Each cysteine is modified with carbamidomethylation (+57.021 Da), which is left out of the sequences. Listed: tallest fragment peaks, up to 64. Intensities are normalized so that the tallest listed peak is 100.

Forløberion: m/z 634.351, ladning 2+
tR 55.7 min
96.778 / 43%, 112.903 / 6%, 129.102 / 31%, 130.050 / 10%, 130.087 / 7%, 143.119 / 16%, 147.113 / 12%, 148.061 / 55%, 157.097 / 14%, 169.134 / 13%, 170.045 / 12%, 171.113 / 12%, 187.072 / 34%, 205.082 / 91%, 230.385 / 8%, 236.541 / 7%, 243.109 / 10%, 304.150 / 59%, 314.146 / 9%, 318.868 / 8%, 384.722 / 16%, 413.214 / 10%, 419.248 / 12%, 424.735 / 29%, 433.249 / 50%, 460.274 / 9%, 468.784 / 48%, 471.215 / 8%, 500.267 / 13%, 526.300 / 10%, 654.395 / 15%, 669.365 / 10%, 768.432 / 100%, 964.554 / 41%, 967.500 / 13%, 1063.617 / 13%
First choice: VANQLKNPVVGE
Match confidence: almost certain
Modifications: none
Bond coverage: 9 of 11
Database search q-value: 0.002
From protein: N-acetylmuramoyl-L-alanine amidase LytC (lytC, Q02114)
Protein positions: 309-320
Neutral mass: 1266.687 Da
Cleavage: one end was not made by the enzyme
Order not shown by the fragments: V1-A2, N3-Q4
Fragment assignments: b7 at 768.43, y2 at 205.08, y3 at 304.15, y1 at 148.06, b8^2 at 433.25, b9 at 964.55, y2-H2O at 187.07, int. VG-CO at 129.10, b8-NH3^2 at 424.74, a2 at 143.12, b7^2 at 384.72, b6 at 654.40, int. VG at 157.10, b10 at 1063.62, y5 at 500.27, b2 at 171.11, y8-H2O^2 at 419.25, b5 at 526.30, int. NQ at 243.11, y1-H2O at 130.05, b4 at 413.21, int. ANQ at 314.15

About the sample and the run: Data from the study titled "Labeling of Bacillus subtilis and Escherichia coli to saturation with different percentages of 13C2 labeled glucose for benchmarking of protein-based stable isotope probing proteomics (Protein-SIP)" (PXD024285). Species listed for the study: Escherichia coli and Bacillus subtilis subsp. subtilis 6051-HGW. Conditions of this sample: strain: ATCC 6051; material: cells; medium: Bacillus minimal medium with glucose; treatment: glucose-2-13C labeling; dose: 0% 13C2 glucose (natural abundance). Protein digestion was performed with trypsin. Note that the data were acquired on Q Exactive Plus with HCD fragmentation.